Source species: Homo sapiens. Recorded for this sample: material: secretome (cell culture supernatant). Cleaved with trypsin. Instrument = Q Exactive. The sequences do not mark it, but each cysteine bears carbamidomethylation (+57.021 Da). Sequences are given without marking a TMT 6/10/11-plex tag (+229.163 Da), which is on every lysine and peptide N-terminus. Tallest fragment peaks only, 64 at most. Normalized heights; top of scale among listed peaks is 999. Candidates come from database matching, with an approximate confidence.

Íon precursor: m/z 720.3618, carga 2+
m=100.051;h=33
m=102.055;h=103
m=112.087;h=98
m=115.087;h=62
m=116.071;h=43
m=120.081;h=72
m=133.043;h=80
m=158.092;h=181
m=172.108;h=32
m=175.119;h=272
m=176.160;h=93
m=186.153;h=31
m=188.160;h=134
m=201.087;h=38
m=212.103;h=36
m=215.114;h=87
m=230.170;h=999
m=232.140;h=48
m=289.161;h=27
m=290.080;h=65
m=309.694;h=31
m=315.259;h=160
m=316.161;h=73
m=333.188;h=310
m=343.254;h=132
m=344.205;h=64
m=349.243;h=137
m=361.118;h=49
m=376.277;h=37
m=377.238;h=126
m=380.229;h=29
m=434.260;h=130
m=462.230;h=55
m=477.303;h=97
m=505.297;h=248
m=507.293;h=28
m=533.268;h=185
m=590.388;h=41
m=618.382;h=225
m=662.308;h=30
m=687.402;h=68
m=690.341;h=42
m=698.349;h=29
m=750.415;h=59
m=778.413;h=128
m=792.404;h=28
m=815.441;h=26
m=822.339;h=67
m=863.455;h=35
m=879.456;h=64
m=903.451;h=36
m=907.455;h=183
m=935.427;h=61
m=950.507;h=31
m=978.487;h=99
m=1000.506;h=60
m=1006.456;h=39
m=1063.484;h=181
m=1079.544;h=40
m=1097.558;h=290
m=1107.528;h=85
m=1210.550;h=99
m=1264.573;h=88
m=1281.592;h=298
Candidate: FGALCEAETGR, 0.99
Elemental formula: C58[13C]4H99N16[15N]O20S; Mass error: +0.9 ppm; Matched intensity: 69%; Cleavages seen: 10 of 10; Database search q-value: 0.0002; From protein: Agrin (AGRN, O00468); Organism: Homo sapiens; Stretches of unproven order: none
Explained peaks:
m=100.051;h=33 <?>
m=102.055;h=103 <imm(E)>
m=112.087;h=98 <imm(R-NH3)>
m=115.087;h=62 <?>
m=116.071;h=43 <?>
m=120.081;h=72 <imm(F)>
m=133.043;h=80 <imm(C(cam))>
m=158.092;h=181 <y(1)-NH3>
m=172.108;h=32 <?>
m=175.119;h=272 <y(1)>
m=176.160;h=93 <?>
m=186.153;h=31 <?>
m=188.160;h=134 <?>
m=201.087;h=38 <EA internal>
m=212.103;h=36 <?>
m=215.114;h=87 <y(2)-NH3>
m=230.170;h=999 <intact tag>
m=232.140;h=48 <y(2)>
m=289.161;h=27 <?>
m=290.080;h=65 <CE internal>
m=309.694;h=31 <?>
m=315.259;h=160 <?>
m=316.161;h=73 <y(3)-NH3>
m=333.188;h=310 <y(3)>
m=343.254;h=132 <?>
m=344.205;h=64 <?>
m=349.243;h=137 <a(1)>
m=361.118;h=49 <CEA internal>
m=376.277;h=37 <?>
m=377.238;h=126 <b(1)>
m=380.229;h=29 <?>
m=434.260;h=130 <b(2)>
m=462.230;h=55 <y(4)>
m=477.303;h=97 <a(3)>
m=505.297;h=248 <b(3)>
m=507.293;h=28 <?>
m=533.268;h=185 <y(5)>
m=590.388;h=41 <a(4)>
m=618.382;h=225 <b(4)>
m=662.308;h=30 <y(6)>
m=687.402;h=68 <?>
m=690.341;h=42 <?>
m=698.349;h=29 <?>
m=750.415;h=59 <a(5)>
m=778.413;h=128 <b(5)>
m=792.404;h=28 <?>
m=815.441;h=26 <?>
m=822.339;h=67 <y(7)>
m=863.455;h=35 <?>
m=879.456;h=64 <a(6)>
m=903.451;h=36 <?>
m=907.455;h=183 <b(6)>
m=935.427;h=61 <y(8)>
m=950.507;h=31 <?>
m=978.487;h=99 <b(7)>
m=1000.506;h=60 <?>
m=1006.456;h=39 <y(9)>
m=1063.484;h=181 <y(10)>
m=1079.544;h=40 <a(8)>
m=1097.558;h=290 <?>
m=1107.528;h=85 <b(8)>
m=1210.550;h=99 <?>
m=1264.573;h=88 <?>
m=1281.592;h=298 <?>